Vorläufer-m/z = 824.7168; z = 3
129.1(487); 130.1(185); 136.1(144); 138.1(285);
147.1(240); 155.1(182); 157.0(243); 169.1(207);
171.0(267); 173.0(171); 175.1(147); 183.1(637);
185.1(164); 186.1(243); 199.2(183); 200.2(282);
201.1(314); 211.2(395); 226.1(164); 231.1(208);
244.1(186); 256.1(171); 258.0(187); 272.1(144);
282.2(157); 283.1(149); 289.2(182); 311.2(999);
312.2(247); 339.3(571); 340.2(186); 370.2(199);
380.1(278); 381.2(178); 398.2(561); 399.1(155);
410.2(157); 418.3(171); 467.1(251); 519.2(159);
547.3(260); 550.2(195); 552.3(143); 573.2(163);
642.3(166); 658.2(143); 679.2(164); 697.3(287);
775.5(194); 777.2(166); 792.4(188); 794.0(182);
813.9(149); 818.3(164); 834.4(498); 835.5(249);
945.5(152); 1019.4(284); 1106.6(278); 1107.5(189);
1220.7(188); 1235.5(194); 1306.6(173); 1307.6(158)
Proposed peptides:
1) [Ammonia-loss]-QAQSSTEIPLQAESGQGTEEEAAK [99%]
Calculated monoisotopic mass: 2471.1300 Da | Mass error: -0.6 ppm | Matched intensity: 46% | Source protein: A-kinase anchor protein 12 (Akap12, Q9WTQ5) | Species: Mus musculus | Measured neutral mass: 2471.129 Da
What each peak is:
b3 311.2
b2 183.1
b4 398.2
y8 834.4
y1-H2O 129.1
b7-H2O 697.3
y10 1019.4
y2-H2O 200.2
y11 1106.6
y5 547.3
y8+i 835.5
y1 147.1
a4 370.2
y12 1235.5
y11+i 1107.5
a2 155.1
y3 289.2
y13 1306.6
y4 418.3
y7 777.2
y13+i 1307.6
b4+i 399.1
y16-H2O^2 813.9
y3-NH3 272.1

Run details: Sample species: Mus musculus. These spectra were measured on Orbitrap Fusion Lumos. Fragment masses are of low resolution, good to about 0.5 m/z.